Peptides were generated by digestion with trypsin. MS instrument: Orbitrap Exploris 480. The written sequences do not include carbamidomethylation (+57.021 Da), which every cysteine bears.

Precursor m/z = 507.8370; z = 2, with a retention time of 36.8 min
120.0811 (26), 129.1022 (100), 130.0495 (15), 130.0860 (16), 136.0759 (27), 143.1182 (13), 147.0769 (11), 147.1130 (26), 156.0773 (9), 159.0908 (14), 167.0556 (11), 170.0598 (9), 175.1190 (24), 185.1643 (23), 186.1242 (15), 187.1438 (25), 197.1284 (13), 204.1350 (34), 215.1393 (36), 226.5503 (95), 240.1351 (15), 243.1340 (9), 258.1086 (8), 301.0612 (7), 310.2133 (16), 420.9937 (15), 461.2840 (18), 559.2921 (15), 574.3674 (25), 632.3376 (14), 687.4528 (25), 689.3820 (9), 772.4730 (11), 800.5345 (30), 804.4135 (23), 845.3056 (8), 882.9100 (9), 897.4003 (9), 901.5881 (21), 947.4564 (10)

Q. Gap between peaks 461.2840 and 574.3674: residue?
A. The observed gap, 113.0834, agrees with the residue mass of leucine or isoleucine (L/I), 113.0841.

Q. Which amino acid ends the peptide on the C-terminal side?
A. That is arginine (R).

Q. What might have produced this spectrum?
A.
1. ITLLITGKR 0.99

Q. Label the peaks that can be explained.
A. b_2 215.1393, y_7 800.5345, y_6 687.4528, a_2 187.1438, y_5 574.3674, y_1 175.1190, y_8 901.5881, y_4 461.2840, b_3-H2O 310.2133, b_2-H2O 197.1284